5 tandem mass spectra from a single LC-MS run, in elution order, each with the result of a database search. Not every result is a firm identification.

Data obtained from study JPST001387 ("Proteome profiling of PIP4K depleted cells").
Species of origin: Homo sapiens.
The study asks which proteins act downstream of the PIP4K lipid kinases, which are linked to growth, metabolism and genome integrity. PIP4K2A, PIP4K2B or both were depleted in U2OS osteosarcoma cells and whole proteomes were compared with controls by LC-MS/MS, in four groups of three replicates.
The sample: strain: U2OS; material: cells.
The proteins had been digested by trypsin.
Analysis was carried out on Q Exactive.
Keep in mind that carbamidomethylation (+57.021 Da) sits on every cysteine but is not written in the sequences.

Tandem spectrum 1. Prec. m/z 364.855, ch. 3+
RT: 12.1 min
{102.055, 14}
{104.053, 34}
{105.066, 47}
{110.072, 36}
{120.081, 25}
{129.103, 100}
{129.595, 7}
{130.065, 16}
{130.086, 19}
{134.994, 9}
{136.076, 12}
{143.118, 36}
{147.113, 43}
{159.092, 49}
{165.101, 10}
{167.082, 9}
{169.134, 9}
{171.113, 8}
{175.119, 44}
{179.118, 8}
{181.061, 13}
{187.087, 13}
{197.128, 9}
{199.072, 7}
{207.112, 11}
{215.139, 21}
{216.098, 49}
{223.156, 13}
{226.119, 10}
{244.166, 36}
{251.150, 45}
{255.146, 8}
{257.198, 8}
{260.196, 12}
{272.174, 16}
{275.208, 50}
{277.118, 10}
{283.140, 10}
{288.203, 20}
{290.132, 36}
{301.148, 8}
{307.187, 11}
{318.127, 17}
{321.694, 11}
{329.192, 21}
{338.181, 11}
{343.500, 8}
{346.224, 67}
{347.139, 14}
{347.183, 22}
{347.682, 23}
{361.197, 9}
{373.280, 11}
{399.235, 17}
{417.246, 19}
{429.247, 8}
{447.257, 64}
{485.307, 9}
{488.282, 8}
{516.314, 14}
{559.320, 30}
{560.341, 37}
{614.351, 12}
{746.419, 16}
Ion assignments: y1 147.113, y2 275.208, y4 447.257, y5 560.341, y6 746.419, b2 216.098, b3 347.139, y1-H2O 129.103, y1-NH3 130.086, y2-H2O 257.198, y2-NH3++ 129.595, y4-H2O 429.247, b2-NH3 199.072, Imm-M 104.053, Imm-W 159.092
Call: SQMWIGDKK
Probability correct: 0.99

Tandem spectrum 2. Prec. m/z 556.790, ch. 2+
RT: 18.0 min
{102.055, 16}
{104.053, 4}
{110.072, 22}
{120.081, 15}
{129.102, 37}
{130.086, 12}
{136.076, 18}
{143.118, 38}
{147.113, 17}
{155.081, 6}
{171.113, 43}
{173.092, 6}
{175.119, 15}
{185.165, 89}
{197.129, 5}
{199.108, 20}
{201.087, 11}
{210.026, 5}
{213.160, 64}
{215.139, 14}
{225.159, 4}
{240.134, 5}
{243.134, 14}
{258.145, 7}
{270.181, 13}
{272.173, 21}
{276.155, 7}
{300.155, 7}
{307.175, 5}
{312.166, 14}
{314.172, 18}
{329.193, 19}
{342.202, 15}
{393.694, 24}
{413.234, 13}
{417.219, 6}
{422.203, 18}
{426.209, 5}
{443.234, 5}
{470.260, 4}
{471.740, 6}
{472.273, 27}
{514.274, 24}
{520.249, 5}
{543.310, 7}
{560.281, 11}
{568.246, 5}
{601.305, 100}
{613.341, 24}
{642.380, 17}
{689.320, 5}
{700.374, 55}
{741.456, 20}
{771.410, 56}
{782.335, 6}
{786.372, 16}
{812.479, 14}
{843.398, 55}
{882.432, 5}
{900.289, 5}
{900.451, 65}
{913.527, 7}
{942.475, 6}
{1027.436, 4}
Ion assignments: y1 147.113, y2 276.155, y4 560.281, y5 689.320, y6 786.372, y6++ 393.694, y7 843.398, y7++ 422.203, y8 942.475, y8++ 471.740, b2 171.113, b3 270.181, b7 700.374, y1-H2O 129.102, y1-NH3 130.086, y2-H2O 258.145, a2 143.118, Imm-E 102.055, Imm-H 110.072, Imm-F 120.081
Call: GLVGPEFHEK
Probability correct: 0.99

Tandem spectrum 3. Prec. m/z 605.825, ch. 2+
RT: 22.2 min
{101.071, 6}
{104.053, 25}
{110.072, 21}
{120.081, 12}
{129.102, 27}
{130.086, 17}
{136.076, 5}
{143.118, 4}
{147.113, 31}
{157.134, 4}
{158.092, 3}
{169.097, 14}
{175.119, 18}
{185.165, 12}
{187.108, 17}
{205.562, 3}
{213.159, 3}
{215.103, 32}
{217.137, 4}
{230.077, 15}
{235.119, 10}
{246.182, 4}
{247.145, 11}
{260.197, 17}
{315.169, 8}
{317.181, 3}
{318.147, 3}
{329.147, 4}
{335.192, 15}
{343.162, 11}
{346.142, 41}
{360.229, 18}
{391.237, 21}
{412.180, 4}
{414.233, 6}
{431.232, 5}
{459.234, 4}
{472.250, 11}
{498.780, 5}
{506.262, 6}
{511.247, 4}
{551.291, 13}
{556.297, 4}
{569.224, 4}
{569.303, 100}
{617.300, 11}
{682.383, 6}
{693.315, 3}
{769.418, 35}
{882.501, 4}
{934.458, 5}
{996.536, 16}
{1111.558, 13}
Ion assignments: y1 147.113, y3 335.192, y4 472.250, y5 569.303, y6 682.383, y7 769.418, y8 882.501, y10 996.536, y10++ 498.780, y11 1111.558, y11++ 556.297, b2 215.103, b4 329.147, y1-H2O 129.102, y1-NH3 130.086, y3-H2O 317.181, y5-H2O 551.291, b6-H2O 511.247, a2 187.108, int(DGG) 230.077, int(PH) 235.119, int(DGGL) 343.162, Imm-H 110.072
Call: VDGGLSIPHSTK
Probability correct: 0.99

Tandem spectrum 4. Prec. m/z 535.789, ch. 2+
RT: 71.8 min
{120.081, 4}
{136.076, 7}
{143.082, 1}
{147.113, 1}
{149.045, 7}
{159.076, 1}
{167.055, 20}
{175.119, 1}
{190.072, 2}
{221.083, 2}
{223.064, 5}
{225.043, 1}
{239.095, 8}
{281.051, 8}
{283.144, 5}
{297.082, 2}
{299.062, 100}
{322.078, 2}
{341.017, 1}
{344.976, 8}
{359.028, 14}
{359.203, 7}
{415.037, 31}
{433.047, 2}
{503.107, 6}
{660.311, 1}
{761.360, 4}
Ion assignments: none
Call: no confident match

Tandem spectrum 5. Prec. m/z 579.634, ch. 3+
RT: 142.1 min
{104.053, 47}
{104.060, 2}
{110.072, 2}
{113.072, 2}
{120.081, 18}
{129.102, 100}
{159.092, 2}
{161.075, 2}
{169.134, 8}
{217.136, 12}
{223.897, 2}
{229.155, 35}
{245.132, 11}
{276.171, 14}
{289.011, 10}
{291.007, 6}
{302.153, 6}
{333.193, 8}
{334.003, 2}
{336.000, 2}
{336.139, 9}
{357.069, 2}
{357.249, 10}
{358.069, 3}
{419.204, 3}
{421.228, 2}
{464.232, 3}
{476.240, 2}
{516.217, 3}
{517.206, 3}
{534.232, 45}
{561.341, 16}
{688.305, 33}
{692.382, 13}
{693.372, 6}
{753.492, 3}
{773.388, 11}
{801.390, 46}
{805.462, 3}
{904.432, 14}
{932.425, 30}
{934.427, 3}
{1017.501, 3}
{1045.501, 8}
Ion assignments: y2 229.155, y3 357.249, y5 561.341, y6 692.382, y7 805.462, b3 419.204, b4 534.232, b6 688.305, b7 801.390, b8 932.425, b4-H2O 516.217, b4-NH3 517.206, b6-NH3++ 336.139, a8 904.432, int(LM-CO) 217.136, int(LM) 245.132, int(FK) 276.171, int(GLM) 302.153, int(GFK) 333.193, int(MGFK) 464.232, Imm-M 104.053, Imm-F 120.081
Call: RFDDPGLMLMGFKPL
Probability correct: 0.99